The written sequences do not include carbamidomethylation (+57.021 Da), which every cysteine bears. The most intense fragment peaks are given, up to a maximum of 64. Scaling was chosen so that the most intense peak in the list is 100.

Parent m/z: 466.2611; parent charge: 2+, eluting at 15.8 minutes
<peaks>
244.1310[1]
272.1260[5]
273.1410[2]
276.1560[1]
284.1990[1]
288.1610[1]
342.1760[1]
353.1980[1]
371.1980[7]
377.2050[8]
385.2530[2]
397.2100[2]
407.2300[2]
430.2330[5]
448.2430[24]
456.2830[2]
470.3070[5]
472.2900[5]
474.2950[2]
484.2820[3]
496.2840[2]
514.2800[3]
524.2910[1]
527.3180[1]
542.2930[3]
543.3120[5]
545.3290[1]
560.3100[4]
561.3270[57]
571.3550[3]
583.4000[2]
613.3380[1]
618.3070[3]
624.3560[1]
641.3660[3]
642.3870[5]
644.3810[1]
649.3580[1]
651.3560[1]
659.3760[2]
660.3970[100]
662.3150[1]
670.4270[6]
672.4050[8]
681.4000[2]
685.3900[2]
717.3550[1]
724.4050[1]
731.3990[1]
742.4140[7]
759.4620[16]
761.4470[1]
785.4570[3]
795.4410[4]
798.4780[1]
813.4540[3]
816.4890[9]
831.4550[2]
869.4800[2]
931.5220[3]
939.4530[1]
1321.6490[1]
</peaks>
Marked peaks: 276.1560 [y2]; 377.2050 [y3]; 448.2430 [y4]; 561.3270 [y5]; 660.3970 [y6]; 759.4620 [y7]; 816.4890 [y8]; 272.1260 [b3]; 371.1980 [b4]; 484.2820 [b5]; 430.2330 [y4-18]; 543.3120 [y5-18]; 642.3870 [y6-18]; 798.4780 [y8-18]; 244.1310 [a3]; 456.2830 [a5]; 931.5220 [precursor]; 284.1990 [int VIA]
Call: N[Deamidated]GVVIATEK - 0.50; alternatively N[Deamidated]GVVLATEK - 0.50
Observed mass: 930.508 Da

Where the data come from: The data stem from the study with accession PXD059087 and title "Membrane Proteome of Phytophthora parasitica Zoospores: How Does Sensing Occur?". Source species: Phytophthora nicotianae. Conditions of this sample: material: zoospore flagella membrane fraction; time: zoospore stage; medium: V8 liquid medium, then 2% water agar for 7 days, zoospores released in water; extract: membrane-enriched (Mem-PER), SDS-PAGE gel band in-gel tryptic digest. Digestion: trypsin. The mass spectrometer was timsTOF Pro.